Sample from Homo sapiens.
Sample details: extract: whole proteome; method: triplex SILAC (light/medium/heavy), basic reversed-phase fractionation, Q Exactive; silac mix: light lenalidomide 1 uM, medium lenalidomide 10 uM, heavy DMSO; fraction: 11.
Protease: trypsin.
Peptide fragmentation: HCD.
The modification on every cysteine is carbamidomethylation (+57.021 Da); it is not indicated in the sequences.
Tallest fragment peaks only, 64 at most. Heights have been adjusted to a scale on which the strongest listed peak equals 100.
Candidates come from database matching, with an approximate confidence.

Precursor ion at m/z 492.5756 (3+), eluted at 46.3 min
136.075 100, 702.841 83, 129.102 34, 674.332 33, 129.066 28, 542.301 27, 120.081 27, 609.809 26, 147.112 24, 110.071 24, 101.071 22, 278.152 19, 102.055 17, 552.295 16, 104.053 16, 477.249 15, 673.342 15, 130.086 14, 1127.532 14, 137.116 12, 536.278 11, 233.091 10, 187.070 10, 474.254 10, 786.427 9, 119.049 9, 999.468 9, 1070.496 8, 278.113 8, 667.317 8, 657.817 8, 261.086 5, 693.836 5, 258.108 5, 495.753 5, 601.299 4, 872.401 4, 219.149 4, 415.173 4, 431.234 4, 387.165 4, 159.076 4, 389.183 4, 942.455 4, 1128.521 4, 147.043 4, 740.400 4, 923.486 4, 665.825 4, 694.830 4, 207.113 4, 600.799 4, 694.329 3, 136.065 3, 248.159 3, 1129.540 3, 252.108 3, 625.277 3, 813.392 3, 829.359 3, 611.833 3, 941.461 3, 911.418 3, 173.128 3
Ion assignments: a2 = 101.071; imm E = 102.055; imm M = 104.053; b2 = 129.066; y1-H2O = 129.102; y1-NH3 = 130.086; y1 = 147.112; GE-CO internal = 159.076; GE internal = 187.070; b3 = 258.108; y2 = 278.152; y3-NH3 = 389.183; y7²⁺ = 431.234; y4 = 477.249; y8²⁺ = 495.753; y9²⁺ = 552.295; y10-H2O²⁺ = 600.799; y10-NH3²⁺ = 601.299; y10²⁺ = 609.809; y11-NH3²⁺ = 665.825; y11²⁺ = 674.332; y12-H2O²⁺ = 693.836; y12-NH3²⁺ = 694.329; y12-NH3²⁺+i = 694.830; y12²⁺ = 702.841; b9 = 999.468; b10 = 1070.496
Candidates: {"AGEDLEREVAQMK": "secure"}
Elemental formula: C60H102N18O23S | Explained intensity: 53% | Bond coverage: 10 of 12 | Source protein: UPF0449 protein C19orf25 (C19orf25, Q9UFG5) | Organism: Homo sapiens | Order not fixed by the main ion series: R7-V9